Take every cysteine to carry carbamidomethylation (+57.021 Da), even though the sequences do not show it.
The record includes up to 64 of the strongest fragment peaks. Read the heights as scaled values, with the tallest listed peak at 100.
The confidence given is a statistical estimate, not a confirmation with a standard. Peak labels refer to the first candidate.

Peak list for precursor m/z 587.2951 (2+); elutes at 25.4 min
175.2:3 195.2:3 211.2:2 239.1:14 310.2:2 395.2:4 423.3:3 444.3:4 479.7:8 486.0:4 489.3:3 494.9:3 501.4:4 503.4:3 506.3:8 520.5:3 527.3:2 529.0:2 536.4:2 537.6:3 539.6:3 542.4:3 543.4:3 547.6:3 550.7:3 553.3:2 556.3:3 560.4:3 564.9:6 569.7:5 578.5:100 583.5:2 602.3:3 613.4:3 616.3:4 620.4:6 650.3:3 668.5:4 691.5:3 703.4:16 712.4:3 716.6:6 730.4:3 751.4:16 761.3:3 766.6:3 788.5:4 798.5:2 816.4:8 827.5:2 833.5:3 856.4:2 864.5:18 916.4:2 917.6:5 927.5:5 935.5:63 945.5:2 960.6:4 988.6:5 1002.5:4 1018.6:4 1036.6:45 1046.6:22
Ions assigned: y1 175.2; y4 506.3; y5 620.4; y6 751.4; y7 864.5; y8 935.5; y9 1036.6; b2 239.1; b3 310.2; b4 423.3; b6 668.5; y4-NH3 489.3; y5-H2O 602.3; y9-H2O 1018.6; b6-H2O 650.3; a2 211.2; a4 395.2; p-H2O++ 578.5
Candidate peptides:
  HTAIMNPYAR (confidence 0.99)
Molecular formula: C51H80N16O14S
Monoisotopic mass: 1172.5761 Da
Precursor error: -0.4 ppm
Bonds covered: 7 of 9
Order not shown by the fragments: P7-A9

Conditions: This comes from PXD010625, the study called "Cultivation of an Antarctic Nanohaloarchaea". The sample: run type: fraction series; organism: Candidatus Nanohaloarchaeum antarcticus with Halorubrum lacusprofundi (enrichment co-culture); material: cells (whole cell protein extract); extract: SDS-PAGE gel slice, in-gel trypsin digest; fraction: gel slice 175-315 kDa. For digestion, trypsin was used. Spectra were acquired on Orbitrap Fusion Lumos. The fragment scans are low resolution (about ±0.5 m/z).